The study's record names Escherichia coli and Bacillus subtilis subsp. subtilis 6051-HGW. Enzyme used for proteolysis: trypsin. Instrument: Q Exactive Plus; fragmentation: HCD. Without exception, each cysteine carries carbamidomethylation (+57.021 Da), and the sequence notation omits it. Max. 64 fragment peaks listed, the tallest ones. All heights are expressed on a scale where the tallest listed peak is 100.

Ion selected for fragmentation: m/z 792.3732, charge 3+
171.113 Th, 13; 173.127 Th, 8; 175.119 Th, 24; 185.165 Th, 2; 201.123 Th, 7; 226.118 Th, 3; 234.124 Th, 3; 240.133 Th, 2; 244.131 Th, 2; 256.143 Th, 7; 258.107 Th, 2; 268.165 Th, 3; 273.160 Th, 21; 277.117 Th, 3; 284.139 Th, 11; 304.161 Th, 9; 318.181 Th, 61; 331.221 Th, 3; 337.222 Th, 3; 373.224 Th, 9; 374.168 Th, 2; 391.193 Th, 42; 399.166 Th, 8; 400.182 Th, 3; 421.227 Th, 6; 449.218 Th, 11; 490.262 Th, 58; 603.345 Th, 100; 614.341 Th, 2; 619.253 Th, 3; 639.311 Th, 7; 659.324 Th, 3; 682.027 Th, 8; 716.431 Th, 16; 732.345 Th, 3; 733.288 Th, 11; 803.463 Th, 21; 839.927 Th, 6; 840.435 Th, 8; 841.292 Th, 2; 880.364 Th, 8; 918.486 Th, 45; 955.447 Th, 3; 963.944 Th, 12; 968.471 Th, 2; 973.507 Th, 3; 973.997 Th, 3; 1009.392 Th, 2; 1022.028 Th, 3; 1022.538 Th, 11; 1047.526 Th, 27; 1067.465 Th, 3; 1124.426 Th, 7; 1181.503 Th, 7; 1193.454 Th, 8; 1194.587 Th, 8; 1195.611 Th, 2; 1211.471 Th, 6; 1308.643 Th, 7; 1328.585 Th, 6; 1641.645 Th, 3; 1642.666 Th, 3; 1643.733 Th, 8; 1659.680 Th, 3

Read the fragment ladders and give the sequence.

The neutral mass is 2374.098 Da for the 3+ precursor at m/z 792.3732.

y series, C-terminal end first, starting from the mass of water plus a proton (19.018):
y1 175.119: +156.101 = R
y2 304.161: +129.042 = E
y3 391.193: +87.032 = S
y4 490.262: +99.069 = V
y5 603.345: +113.083 = L/I
y6 716.431: +113.086 = L/I
y7 803.463: +87.032 = S
y8 918.486: +115.023 = D
y9 1047.526: +129.040 = E
y10 1194.587: +147.061 = F
y11 1308.643: +114.056 = N
Step from the final y ion to the whole peptide (MH+): 1066.46 = a stretch of undetermined residues

b ions: N-terminus first, starting mass one proton (1.007):
b2 171.113: +170.106 = possibly A + V, or G + L/I
b3 318.181: +147.068 = F
b4 449.218: +131.037 = M
b6 732.345: +283.127 = possibly P + W
b ion 1067.465: +335.120 = a stretch of undetermined residues
b ion 1181.503: +114.038 = N
b ion 1328.585: +147.082 = F
b ion 1659.680: +331.095 = a stretch of undetermined residues

From these steps alone: (170.106 Da)FM(283.127 Da)(335.120 Da)NFEDSLLVSER. I and L are not distinguished.

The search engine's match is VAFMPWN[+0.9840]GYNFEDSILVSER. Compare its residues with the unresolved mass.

170.106 Da is VA, whose residues add up to 170.106.
283.127 Da is PW, whose residues add up to 283.132.
335.120 Da is N[+0.9840]GY, whose residues add up to 335.112.
Whole peptide: calculated 2374.094 Da, measured 2374.098.

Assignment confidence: fairly confident
Assigned peaks: 175.12 = y1 | 304.16 = y2 | 391.19 = y3 | 490.26 = y4 | 603.35 = y5 | 716.43 = y6 | 803.46 = y7 | 918.49 = y8 | 1047.53 = y9 | 1194.59 = y10 | 1308.64 = y11 | 963.94 = y16++ | 171.11 = b2 | 318.18 = b3 | 449.22 = b4 | 732.35 = b6 | 1067.47 = b9 | 1181.50 = b10 | 1328.59 = b11 | 1659.68 = b14 | 374.17 = y3-NH3 | 1642.67 = b14-NH3 | 421.23 = a4 | 173.13 = SI-CO internal | 201.12 = SI internal | 256.14 = PW-CO internal | 277.12 = FE internal | 284.14 = PW internal | 399.17 = PWN[+0.9840] internal | 619.25 = PWN[+0.9840]GY internal | 733.29 = PWN[+0.9840]GYN internal